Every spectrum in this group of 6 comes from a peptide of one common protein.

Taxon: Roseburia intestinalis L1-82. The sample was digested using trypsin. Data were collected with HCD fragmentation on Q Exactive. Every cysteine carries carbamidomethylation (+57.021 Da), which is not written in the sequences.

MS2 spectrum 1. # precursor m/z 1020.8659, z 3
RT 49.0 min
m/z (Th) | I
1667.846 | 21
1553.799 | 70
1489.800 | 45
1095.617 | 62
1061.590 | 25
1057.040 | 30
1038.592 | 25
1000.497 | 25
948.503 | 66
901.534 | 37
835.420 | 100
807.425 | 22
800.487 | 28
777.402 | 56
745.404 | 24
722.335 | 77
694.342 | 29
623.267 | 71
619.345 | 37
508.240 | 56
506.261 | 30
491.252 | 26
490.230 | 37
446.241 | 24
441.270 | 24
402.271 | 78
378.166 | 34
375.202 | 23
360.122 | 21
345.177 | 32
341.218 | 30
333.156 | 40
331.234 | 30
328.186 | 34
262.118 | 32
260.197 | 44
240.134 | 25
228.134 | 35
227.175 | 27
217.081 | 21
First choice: SEKYDVIIINFANPDM[Oxidation]VGHTGILDAAIK
Confidence: confident
Peaks accounted for:
217.081: b2
227.175: int. II
228.134: int. IN
260.197: y2
262.118: int. NF
328.186: int. DVI
331.234: y3
333.156: int. NFA
341.218: int. IIN
345.177: b3
360.122: int. PDM[Oxidation]
375.202: int. INF
378.166: int. YDV
402.271: y4
441.270: int. DVII
446.241: int. INFA
490.230: b4-H2O
491.252: int. YDVI
506.261: int. KYDV
508.240: b4
623.267: b5
694.342: a6
722.335: b6
745.404: y15-CH4SO++
777.402: y15++
800.487: y8
807.425: a7
835.420: b7
901.534: y9
948.503: b8
1000.497: y19++
1038.592: y10
1057.040: y20++
1061.590: b9
1095.617: y11
1489.800: y15-CH4SO
1553.799: y15
1667.846: y16

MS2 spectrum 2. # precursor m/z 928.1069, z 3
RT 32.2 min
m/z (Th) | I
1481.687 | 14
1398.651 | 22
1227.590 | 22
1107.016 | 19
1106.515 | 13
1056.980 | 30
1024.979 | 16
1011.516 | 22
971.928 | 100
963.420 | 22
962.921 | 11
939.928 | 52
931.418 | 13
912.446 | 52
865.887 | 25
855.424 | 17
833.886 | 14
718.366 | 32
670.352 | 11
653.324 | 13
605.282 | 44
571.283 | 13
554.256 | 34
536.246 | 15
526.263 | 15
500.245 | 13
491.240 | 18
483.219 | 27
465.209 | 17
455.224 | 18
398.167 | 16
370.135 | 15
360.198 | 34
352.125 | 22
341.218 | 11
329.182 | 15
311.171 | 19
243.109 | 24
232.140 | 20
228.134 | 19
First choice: GNASGLAVGLPDGQM[Oxidation]GNSEVGHLNMGAGR
Confidence: confident
Peaks accounted for:
228.134: int. LN
232.140: y2
243.109: b3
329.182: int. ASGL
341.218: int. GLAV
360.198: y4
370.135: b5-NH3
398.167: int. PDGQ
483.219: b6-NH3
491.240: y5
500.245: b6
554.256: b7-NH3
571.283: b7
605.282: y6
653.324: b8-NH3
670.352: b8
718.366: y7
833.886: y17-CH4SO++
855.424: y8
865.887: y17++
912.446: y9
939.928: y19-CH4SO++
962.921: y19-H2O++
963.420: y19-NH3++
971.928: y19++
1011.516: y10
1024.979: y21-CH4SO++
1056.980: y21++
1106.515: y22++
1107.016: y22++ 13C
1227.590: y12
1398.651: y14
1481.687: y15-CH4SO

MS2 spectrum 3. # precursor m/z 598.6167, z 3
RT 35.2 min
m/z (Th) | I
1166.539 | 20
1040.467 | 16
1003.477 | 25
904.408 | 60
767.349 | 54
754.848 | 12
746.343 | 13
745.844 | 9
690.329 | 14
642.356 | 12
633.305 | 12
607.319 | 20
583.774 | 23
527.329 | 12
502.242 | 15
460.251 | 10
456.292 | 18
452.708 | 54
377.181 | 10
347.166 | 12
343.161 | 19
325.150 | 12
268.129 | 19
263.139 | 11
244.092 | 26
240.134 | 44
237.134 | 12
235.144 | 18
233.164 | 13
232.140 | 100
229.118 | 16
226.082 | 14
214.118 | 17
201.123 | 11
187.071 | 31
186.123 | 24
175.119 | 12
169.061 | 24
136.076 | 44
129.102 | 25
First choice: EGVENVYVHCFLDGR
Confidence: confident
Peaks accounted for:
136.076: Imm-Y
169.061: b2-H2O
175.119: y1
186.123: int. NV-CO
187.071: b2
201.123: int. VE-CO
214.118: int. NV
226.082: int. EN-H2O
229.118: int. VE
232.140: y2
235.144: int. VY-CO
237.134: int. VH
244.092: int. EN
263.139: int. VY
268.129: b3-H2O
325.150: int. VEN-H2O
343.161: int. VEN
347.166: y3
377.181: int. NVY
452.708: y7++
460.251: y4
502.242: y8++
583.774: y9++
607.319: y5
633.305: y10++
690.329: y11++
745.844: y12-H2O++
746.343: y12-NH3++
754.848: y12++
767.349: y6
904.408: y7
1003.477: y8
1166.539: y9

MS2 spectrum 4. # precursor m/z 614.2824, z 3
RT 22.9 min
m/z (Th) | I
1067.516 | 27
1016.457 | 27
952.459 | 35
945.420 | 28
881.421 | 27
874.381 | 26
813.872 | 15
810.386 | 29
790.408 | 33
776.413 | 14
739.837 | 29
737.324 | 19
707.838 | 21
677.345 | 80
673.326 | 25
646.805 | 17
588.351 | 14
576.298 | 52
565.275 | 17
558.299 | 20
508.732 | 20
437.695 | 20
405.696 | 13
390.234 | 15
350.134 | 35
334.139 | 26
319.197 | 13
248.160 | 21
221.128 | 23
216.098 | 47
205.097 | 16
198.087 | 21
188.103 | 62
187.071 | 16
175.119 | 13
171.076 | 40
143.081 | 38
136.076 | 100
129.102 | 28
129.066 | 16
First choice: NTFGEYLAAHDM[Oxidation]TQAR
Confidence: confident
Peaks accounted for:
136.076: Imm-Y
175.119: y1
188.103: a2
198.087: b2-H2O
216.098: b2
334.139: int. FGE
350.134: int. GEY
405.696: y7-CH4SO++
437.695: y7++
508.732: y9++
558.299: y5-CH4SO
565.275: y10++
646.805: y11++
673.326: y6-CH4SO
707.838: y13-CH4SO++
737.324: y6
739.837: y13++
810.386: y7-CH4SO
874.381: y7
881.421: y8-CH4SO
945.420: y8
952.459: y9-CH4SO
1016.457: y9
Probable second peptide in the scan: KVNFVSDYNVTGEAATK (3+, m/z 614.98): y2 248.160, y3 319.197, y4 390.234, y6 576.298, b5 588.351, y7 677.345, y8 776.413, b7 790.408, b9 1067.516

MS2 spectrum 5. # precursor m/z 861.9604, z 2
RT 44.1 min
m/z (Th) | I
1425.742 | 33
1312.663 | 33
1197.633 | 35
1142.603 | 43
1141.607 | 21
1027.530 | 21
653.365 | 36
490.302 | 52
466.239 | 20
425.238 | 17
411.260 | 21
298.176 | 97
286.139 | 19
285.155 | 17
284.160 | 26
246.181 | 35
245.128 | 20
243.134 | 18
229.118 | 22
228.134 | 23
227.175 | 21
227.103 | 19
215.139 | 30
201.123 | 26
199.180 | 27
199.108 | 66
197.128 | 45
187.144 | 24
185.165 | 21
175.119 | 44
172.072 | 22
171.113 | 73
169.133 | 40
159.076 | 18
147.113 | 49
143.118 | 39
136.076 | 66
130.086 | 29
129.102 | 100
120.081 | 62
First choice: TPVIDGLMKDYPFVK
Confidence: confident
Peaks accounted for:
120.081: Imm-F
129.102: y1-H2O
130.086: y1-NH3
136.076: Imm-Y
147.113: y1
169.133: int. PV-CO
171.113: a2
197.128: int. PV
199.108: b2
201.123: int. ID-CO
229.118: int. ID
245.128: int. PF
246.181: y2
286.139: int. IDG
298.176: b3
411.260: b4
425.238: int. PVID
490.302: y4
653.365: y5
1027.530: y8
1197.633: y10
1312.663: y11
1425.742: y12

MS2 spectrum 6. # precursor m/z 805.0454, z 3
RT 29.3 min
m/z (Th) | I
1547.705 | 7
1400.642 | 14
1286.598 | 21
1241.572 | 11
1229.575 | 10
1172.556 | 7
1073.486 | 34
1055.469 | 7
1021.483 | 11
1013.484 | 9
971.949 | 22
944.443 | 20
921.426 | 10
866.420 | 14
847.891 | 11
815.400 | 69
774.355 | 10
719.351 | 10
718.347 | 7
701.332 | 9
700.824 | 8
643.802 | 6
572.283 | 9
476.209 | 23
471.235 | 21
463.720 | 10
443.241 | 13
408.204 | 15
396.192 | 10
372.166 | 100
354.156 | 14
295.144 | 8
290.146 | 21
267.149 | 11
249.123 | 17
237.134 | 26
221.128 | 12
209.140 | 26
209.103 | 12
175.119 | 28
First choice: YAHVTFFFNGGVEEPNKGEDR
Confidence: confident
Peaks accounted for:
175.119: y1
209.103: int. AH
209.140: int. HV-CO
221.128: int. TF-CO
237.134: int. HV
249.123: int. TF
267.149: int. FF-CO
290.146: y2
295.144: int. FF
354.156: b3-H2O
372.166: b3
396.192: int. TFF
408.204: y7++
443.241: a4
463.720: y8-H2O++
471.235: b4
476.209: y4
572.283: b5
643.802: y12++
700.824: y13++
718.347: y6
719.351: b6
774.355: y14++
815.400: y7
847.891: y15++
866.420: b7
921.426: y16++
944.443: y8
971.949: y17++
1013.484: b8
1021.483: y18++
1055.469: y9-H2O
1073.486: y9
1172.556: y10
1229.575: y11
1241.572: b11
1286.598: y12
1400.642: y13
1547.705: y14

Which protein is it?
2,3-bisphosphoglycerate-independent phosphoglycerate mutase (gpmI, C7GDM9).

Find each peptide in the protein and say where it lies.
TPVIDGLMKDYPFVK (30-44), GNASGLAVGLPDGQMGNSEVGHLNMGAGR (45-73), EGVENVYVHCFLDGR (139-153), NTFGEYLAAHDMTQAR (313-328), YAHVTFFFNGGVEEPNKGEDR (335-355), SEKYDVIIINFANPDMVGHTGILDAAIK (387-414).

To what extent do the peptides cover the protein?
covered=124; length=513 residues; coverage=24%